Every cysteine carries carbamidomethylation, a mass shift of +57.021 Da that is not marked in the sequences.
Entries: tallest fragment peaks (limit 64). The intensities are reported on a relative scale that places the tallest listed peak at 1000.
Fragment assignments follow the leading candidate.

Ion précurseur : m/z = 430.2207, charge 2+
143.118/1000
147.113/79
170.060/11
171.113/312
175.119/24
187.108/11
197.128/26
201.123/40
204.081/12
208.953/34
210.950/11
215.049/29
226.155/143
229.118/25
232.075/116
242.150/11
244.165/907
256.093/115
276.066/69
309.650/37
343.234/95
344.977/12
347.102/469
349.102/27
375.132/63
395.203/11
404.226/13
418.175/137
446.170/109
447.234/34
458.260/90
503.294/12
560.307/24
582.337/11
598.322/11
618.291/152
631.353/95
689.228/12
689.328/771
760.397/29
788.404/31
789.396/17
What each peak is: 147.11 is y1 +K | 244.17 is y2 +P | 343.23 is y3 +V | 458.26 is y4 +D | 618.29 is y5 +C | 309.65 is y5 2+ | 689.33 is y6 +A | 788.40 is y7 +V | 171.11 is b2 +AV | 242.15 is b3 +A | 226.16 is y2-H2O | 143.12 is a2 | 197.13 is internal VP | 204.08 is internal AC-CO | 232.08 is internal AC | 276.07 is internal CD | 347.10 is internal ACD | 375.13 is internal CDV | 446.17 is internal VACD
What it could be:
- AVACDVPK, probability 0.99
Modified residues: only the fixed ones
Molecular formula: C36H62N10O12S
Monoisotopic mass: 858.4269 Da
Mass error: -0.1 ppm
Explained intensity: 86%
Cleavages seen: 7 of 7
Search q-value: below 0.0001
From protein: Elongation factor P (efp, Q6MKB4)
Protein positions: 120-127

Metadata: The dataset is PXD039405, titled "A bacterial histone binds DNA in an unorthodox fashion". Recorded for this sample: organism: Bdellovibrio bacteriovorus; material: cells; extract: whole cell extract; method: Q Exactive, HCD, 120 min gradient. The proteins underwent trypsin digestion. Fragmentation type: HCD.